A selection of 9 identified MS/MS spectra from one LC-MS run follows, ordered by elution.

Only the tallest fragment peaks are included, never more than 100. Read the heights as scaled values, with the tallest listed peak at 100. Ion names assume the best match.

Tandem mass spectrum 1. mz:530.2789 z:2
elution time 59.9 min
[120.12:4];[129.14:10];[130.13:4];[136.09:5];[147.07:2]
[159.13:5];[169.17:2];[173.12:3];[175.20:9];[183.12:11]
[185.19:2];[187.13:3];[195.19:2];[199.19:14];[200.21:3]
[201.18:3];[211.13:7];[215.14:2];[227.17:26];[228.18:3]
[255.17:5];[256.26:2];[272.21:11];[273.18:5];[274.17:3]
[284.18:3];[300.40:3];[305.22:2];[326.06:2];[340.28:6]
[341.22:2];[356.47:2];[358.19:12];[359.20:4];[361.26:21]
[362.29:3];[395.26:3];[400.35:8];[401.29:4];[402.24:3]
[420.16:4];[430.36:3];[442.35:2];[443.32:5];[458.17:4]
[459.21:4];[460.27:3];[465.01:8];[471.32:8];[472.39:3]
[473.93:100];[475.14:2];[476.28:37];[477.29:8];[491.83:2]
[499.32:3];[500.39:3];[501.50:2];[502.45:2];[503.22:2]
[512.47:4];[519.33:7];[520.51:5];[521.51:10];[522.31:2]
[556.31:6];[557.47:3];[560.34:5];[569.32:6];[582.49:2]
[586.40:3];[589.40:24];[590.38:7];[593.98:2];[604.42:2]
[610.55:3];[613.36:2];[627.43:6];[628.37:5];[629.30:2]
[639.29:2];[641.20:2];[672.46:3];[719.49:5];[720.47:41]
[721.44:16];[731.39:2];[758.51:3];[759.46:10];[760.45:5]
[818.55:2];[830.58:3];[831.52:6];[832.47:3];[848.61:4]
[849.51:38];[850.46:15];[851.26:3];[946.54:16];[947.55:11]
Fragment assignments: 175.20: y1+ +R, 361.26: y3+ +SV, 476.28: y4+ +N[Deamidated], 589.40: y5+ +I, 720.47: y6+ +M, 849.51: y7+ +E, 946.54: y8+ +P, 473.93: y8++, 211.13: b2+ +LP, 340.28: b3+ +E, 471.32: b4+ +M, 183.12: a2+, 521.51: parent-H2O++, 362.29: y3+ isotope, 472.39: b4+ isotope, 477.29: y4+ isotope, 590.38: y5+ isotope, 721.44: y6+ isotope, 850.46: y7+ isotope, 947.55: y8+ isotope
Peptide matches:
- LPEMIN[Deamidated]SVR, 0.99
Mods: deamidation on N6 | Chemical formula: C45H78N12O15S | Precursor error: +0.2 ppm | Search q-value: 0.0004

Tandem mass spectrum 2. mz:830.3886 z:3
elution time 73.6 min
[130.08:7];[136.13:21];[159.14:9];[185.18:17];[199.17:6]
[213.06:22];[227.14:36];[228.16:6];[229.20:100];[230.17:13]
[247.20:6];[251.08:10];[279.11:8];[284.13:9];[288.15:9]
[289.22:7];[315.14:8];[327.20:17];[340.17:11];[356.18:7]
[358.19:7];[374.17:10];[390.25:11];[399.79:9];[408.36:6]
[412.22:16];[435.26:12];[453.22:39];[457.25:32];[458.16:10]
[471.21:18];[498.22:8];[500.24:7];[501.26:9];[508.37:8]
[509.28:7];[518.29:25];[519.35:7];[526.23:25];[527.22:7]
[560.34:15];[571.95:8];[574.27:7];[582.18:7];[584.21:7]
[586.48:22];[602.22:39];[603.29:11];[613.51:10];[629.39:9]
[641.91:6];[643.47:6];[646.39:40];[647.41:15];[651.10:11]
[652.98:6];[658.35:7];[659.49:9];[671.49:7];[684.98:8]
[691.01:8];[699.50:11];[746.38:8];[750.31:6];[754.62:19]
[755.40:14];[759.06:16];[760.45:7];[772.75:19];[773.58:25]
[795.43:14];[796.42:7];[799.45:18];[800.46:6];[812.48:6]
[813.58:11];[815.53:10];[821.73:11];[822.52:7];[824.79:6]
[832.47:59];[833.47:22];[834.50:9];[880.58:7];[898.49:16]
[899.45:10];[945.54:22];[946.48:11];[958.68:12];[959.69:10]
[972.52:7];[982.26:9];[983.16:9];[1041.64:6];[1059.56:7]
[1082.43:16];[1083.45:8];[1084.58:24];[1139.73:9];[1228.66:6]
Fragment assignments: 390.25: y4+, 518.29: y5+ +Q, 646.39: y6+ +Q, 832.47: y7+ +W, 945.54: y8+ +I, 586.48: y10++ +PE, 1228.66: y11+ +G, 213.06: b2+ +PD, 327.20: b3+ +N, 658.35: b6+ +PYA, 795.43: b7+ +H, 1059.56: b9+ +YT, 500.24: y5-H2O+, 501.26: y5-NH3+, 629.39: y6-NH3+, 699.50: b13-H2O++, 185.18: a2+, 136.13: imm Y, 159.14: imm W, 519.35: y5+ isotope, 647.41: y6+ isotope, 796.42: b7+ isotope, 833.47: y7+ isotope, 946.48: y8+ isotope
Peptide matches:
- PDNPYAHYTTTGPEIWQQTGGR, 0.99
Mods: none | Chemical formula: C110H157N31O36 | Precursor error: +1.3 ppm | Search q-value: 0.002

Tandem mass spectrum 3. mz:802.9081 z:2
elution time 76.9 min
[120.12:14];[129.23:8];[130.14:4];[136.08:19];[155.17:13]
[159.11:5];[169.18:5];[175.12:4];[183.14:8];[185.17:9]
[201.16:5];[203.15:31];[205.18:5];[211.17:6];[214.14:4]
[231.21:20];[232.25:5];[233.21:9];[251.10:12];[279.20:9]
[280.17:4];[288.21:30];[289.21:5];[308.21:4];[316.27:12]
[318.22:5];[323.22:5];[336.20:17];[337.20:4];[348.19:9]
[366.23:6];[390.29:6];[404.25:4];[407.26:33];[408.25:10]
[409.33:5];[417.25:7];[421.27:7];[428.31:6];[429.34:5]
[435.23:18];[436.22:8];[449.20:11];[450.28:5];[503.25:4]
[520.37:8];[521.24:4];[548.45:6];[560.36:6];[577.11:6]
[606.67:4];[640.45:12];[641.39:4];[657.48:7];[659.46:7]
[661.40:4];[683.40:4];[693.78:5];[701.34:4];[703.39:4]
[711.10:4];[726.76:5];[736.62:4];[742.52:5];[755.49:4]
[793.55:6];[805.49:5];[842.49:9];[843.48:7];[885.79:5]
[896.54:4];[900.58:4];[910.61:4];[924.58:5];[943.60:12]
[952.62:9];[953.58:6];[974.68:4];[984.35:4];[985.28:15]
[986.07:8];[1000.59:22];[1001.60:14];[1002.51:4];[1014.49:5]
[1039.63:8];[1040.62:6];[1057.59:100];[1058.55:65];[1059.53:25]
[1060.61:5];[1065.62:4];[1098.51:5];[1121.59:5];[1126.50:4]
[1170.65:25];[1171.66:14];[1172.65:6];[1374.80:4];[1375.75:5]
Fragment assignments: 316.27: y3+ +PIS, 640.45: y6+ +RPA, 755.49: y7+ +D, 842.49: y8+ +S, 943.60: y9+ +T, 1000.59: y10+ +G, 1057.59: y11+ +G, 1170.65: y12+ +I, 659.46: y13++ +F, 1374.80: y14+ +G, 231.21: b2+ +VM, 288.21: b3+ +G, 435.23: b4+ +F, 548.45: b5+ +I, 1121.59: b11+, 201.16: y2-H2O+, 1039.63: y11-H2O+, 417.25: b4-H2O+, 203.15: a2+, 407.26: a4+, 520.37: a5+, 120.12: imm F, 641.39: y6+ isotope, 1001.60: y10+ isotope, 1058.55: y11+ isotope, 1171.66: y12+ isotope
Peptide matches:
- VMGFIGGTSDRPAPIS, 0.99
Mods: none | Chemical formula: C70H113N19O22S | Precursor error: -0.7 ppm | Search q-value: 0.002

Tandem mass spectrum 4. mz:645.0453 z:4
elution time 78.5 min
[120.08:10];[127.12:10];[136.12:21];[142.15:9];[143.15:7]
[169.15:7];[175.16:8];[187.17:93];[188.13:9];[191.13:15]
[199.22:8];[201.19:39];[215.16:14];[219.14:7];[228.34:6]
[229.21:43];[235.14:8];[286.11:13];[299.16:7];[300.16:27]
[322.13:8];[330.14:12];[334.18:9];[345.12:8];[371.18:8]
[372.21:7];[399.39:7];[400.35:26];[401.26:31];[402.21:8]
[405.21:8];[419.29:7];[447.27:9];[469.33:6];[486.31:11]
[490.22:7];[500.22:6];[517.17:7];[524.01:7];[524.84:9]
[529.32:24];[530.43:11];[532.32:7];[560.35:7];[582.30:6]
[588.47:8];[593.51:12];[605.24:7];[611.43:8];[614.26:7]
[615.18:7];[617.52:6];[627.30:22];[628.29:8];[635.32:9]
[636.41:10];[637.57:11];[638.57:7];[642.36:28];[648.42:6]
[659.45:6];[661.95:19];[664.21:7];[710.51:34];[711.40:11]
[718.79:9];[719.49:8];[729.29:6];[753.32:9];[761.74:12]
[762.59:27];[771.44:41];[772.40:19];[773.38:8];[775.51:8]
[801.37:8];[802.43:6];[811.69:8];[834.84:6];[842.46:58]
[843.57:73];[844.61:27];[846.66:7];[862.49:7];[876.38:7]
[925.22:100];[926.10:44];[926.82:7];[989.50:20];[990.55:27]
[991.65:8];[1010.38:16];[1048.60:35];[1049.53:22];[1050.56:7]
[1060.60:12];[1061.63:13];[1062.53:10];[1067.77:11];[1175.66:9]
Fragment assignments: 175.16: y1+ +R, 322.13: y2+ +F, 1048.60: y9+, 524.84: y9++, 593.51: y10++ +H, 661.95: y11++ +H, 710.51: y12++ +P, 761.74: y13++ +C, 843.57: y14++ +Y, 925.22: y15++ +Y, 1010.38: y17++ +GI, 1067.77: y18++ +D, 215.16: b2+ +DV, 330.14: b3+ +D, 615.18: b6+ +LDG, 187.17: a2+, 120.08: imm F, 136.12: imm Y, 1049.53: y9+ isotope
Peptide matches:
- DVDLDGIYYCPHHPQGSVEEFR with an M+1 precursor, 0.90

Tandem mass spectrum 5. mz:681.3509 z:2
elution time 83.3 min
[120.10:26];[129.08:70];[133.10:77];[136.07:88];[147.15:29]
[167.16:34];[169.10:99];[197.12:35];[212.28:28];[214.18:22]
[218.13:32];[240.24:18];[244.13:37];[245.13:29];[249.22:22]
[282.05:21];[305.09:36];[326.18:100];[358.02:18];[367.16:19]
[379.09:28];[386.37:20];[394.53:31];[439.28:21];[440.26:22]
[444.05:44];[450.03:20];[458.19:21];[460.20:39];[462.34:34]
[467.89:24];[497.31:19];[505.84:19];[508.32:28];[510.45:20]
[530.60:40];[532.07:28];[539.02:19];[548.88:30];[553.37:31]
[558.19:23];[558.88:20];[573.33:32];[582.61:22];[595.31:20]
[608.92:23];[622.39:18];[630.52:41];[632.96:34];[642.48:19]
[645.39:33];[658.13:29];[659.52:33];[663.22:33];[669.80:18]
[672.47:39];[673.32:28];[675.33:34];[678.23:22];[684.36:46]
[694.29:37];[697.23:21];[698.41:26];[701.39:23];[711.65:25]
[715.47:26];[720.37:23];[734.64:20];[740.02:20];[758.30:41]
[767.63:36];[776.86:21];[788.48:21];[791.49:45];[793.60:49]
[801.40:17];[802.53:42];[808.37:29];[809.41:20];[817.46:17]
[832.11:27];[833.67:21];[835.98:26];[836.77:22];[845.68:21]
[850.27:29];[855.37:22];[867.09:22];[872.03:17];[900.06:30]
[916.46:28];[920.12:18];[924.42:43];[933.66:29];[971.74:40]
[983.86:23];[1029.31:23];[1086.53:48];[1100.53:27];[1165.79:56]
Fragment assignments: 218.13: y2+ +KA, 808.37: y7+, 462.34: y8++ +D, 1165.79: y10+ +EL, 632.96: y11++ +V, 197.12: b2+ +PV, 326.18: b3+ +E, 439.28: b4+ +L, 701.39: b6+ +DF, 788.48: b7+ +S, 916.46: b8+ +Q, 169.10: a2+, 672.47: parent-H2O++, 120.10: imm F
Peptide matches:
- PVELDFSQVEKA, 0.99
Mods: none | Chemical formula: C61H96N14O21 | Precursor error: -0.1 ppm | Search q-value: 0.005

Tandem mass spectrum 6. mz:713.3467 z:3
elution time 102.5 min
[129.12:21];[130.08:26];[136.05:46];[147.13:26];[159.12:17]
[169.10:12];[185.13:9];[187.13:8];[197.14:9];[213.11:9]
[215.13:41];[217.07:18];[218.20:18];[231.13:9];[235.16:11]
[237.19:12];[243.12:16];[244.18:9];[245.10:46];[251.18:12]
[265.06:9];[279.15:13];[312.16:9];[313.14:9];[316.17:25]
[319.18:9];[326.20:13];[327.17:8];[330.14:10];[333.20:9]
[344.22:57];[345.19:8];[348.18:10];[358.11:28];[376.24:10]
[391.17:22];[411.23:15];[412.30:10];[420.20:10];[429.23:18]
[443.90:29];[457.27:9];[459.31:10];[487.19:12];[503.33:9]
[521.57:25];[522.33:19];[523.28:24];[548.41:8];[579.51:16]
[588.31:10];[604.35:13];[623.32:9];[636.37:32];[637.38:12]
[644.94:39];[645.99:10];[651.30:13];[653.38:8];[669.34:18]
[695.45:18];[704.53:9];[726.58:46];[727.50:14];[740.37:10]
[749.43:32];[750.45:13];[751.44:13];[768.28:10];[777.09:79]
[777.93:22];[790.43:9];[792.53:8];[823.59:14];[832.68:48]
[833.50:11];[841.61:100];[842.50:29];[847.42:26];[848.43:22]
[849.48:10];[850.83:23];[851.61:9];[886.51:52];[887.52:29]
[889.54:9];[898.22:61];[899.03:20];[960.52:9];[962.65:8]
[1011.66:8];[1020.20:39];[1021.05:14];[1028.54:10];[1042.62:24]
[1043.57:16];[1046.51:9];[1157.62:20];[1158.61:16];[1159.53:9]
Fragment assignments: 147.13: y1+ +K, 218.20: y2+ +A, 319.18: y3+ +T, 420.20: y4+ +T, 523.28: y5+ +C, 636.37: y6+ +I, 749.43: y7+ +L, 886.51: y8+ +H, 1042.62: y10+ +GV, 1157.62: y11+ +D, 579.51: y11++, 644.94: y12++ +M, 726.58: y13++ +Y, 777.09: y14++ +T, 841.61: y15++ +E, 898.22: y16++ +I, 962.65: y17++ +E, 1020.20: y18++ +N[+0.9840], 215.13: b2+ +VN[+0.9840], 344.22: b3+ +E, 457.27: b4+ +I, 695.45: b12++, 129.12: y1-H2O+, 130.08: y1-NH3+, 197.14: b2-H2O+, 326.20: b3-H2O+, 669.34: b6-H2O+, 187.13: a2+, 316.17: a3+, 429.23: a4+, 136.05: imm Y, 637.38: y6+ isotope, 750.45: y7+ isotope, 887.52: y8+ isotope, 1043.57: y10+ isotope, 1158.61: y11+ isotope
Peptide matches:
- VN[+0.9840]EIETYMDGVHLICTTAK, 0.90

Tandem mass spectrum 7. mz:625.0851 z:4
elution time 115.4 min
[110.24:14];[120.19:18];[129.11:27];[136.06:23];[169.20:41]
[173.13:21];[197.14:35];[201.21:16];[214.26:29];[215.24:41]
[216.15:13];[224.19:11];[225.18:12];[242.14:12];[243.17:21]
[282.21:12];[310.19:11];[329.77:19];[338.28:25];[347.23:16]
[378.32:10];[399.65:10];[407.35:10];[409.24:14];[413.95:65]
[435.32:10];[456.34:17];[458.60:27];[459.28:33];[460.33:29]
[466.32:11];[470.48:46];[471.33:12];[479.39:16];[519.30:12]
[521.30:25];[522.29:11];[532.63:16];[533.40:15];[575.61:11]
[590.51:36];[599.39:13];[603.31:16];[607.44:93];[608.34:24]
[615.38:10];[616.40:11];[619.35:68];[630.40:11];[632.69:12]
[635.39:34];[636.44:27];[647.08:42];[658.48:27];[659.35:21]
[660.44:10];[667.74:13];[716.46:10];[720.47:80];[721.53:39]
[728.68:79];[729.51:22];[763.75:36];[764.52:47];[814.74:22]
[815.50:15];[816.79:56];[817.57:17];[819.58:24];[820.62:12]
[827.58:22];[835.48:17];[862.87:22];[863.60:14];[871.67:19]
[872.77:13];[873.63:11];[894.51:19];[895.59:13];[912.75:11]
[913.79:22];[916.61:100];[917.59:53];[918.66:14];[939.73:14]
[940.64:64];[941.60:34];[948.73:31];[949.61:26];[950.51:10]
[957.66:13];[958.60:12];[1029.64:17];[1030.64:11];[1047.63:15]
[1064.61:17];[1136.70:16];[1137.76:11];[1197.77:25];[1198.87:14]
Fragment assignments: 635.39: y5+, 894.51: y7+ +MK, 1064.61: y9+ +GL, 590.51: y10++ +D, 647.08: y11++ +L, 728.68: y12++ +Y, 814.74: y14++ +TA, 871.67: y15++ +N, 957.66: y17++ +AT, 243.17: b2+ +EL, 225.18: b2-H2O+, 338.28: b3-H2O+, 409.24: b4-H2O+, 466.32: b5-H2O+, 215.24: a2+, 521.30: b11++ or y4-NH3+, 763.75: y13++ or y6+, 136.06: imm Y, 895.59: y7+ isotope
Peptide matches:
- ELLAGVATNTAYLDGLMKPYLSR with an M+1 precursor, 0.99
Mods: none | Chemical formula: C112H182N28O34S | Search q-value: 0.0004

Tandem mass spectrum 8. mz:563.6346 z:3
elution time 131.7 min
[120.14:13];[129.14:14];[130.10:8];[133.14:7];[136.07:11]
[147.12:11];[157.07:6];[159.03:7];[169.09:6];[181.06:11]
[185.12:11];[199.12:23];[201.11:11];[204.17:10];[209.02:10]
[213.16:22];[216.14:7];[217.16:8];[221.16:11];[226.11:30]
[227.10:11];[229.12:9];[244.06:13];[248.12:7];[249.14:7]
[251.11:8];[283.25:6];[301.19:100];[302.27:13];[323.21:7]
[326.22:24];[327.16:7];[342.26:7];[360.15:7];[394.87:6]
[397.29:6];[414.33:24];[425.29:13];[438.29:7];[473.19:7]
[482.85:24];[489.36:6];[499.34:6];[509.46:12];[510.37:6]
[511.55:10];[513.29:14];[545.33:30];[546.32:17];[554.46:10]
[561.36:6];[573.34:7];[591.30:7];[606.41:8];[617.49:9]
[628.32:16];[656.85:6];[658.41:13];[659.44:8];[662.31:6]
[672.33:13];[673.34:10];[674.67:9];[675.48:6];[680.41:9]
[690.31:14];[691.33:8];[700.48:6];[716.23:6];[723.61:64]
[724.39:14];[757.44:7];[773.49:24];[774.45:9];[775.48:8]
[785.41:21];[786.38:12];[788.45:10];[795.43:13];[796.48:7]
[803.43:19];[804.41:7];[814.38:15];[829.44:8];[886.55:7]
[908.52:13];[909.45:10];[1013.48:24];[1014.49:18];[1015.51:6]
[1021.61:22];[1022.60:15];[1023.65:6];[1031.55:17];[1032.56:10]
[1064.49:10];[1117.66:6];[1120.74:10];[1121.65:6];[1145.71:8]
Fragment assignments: 147.12: y1+ +K, 204.17: y2+ +G, 301.19: y3+ +P, 414.33: y4+ +L, 545.33: y5+ +M, 658.41: y6+ +I, 795.43: y7+ +D[Cation:Na], 908.52: y8+ +L, 1021.61: y9+ +L, 511.55: y9++, 1120.74: y10+ +V, 617.49: y11++ +L, 723.61: y13++ +PD, 244.06: b2+ +EN, 1031.55: b9+, 129.14: y1-H2O+, 283.25: y3-H2O+, 397.29: y4-NH3+, 226.11: b2-H2O+, 323.21: b3-H2O+, 1013.48: b9-H2O+, 216.14: a2+, 796.48: y7+ isotope, 1014.49: b9-H2O+ isotope, 1022.60: y9+ isotope, 1032.56: b9+ isotope, 1121.65: y10+ isotope
Peptide matches:
- ENPDLVLLDIMLPGK and a sodium ion in place of a proton (+21.982 Da), position not fixed by the fragments, 0.90

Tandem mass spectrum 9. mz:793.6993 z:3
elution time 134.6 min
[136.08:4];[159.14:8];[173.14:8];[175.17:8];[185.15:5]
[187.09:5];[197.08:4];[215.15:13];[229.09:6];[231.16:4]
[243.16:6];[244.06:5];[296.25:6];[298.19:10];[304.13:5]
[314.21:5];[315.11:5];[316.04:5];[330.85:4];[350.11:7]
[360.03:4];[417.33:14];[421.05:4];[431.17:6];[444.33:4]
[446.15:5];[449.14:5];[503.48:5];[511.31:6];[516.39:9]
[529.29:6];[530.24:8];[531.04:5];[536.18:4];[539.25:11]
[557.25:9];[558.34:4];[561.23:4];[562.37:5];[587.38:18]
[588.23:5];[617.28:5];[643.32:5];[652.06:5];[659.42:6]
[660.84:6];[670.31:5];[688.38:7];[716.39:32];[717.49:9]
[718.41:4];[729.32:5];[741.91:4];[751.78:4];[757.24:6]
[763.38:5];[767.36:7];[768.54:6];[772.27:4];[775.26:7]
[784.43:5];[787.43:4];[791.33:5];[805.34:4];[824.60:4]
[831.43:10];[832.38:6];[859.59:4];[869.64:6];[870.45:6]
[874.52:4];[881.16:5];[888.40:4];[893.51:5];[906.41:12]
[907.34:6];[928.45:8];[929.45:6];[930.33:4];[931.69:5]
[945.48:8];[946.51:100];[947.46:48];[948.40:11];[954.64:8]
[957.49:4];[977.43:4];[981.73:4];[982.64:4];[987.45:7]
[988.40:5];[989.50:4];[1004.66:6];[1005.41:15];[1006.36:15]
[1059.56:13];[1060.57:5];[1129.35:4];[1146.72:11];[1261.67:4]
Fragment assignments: 175.17: y1+ +R, 304.13: y2+ +E, 417.33: y3+ +I, 516.39: y4+ +V, 587.38: y5+ +A, 716.39: y6+ +E, 831.43: y7+ +D, 946.51: y8+ +N[+0.9840], 1059.56: y9+ +I, 530.24: y9++, 1146.72: y10+ +S, 1261.67: y11+ +D, 243.16: b2+ +EL, 314.21: b3+ +A, 557.25: b5+ +GW, 688.38: b6+ +M, 791.33: b7+ +C, 906.41: b8+ +D, 1005.41: b9+ +V, 660.84: b12++ +LDS, 928.45: y8-H2O+, 539.25: b5-H2O+, 670.31: b6-H2O+, 987.45: b9-H2O+, 215.15: a2+, 159.14: imm W, 558.34: b5+ isotope, 588.23: y5+ isotope, 907.34: b8+ isotope, 947.46: y8+ isotope, 1060.57: y9+ isotope
Peptide matches:
- ELAGWMCDVLDSIN[+0.9840]DEAVIER, 0.90

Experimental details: Peptides were generated by digestion with trypsin. Spectra from Orbitrap Fusion, fragmentation method HCD. The fragment scans are low resolution (about ±0.5 m/z).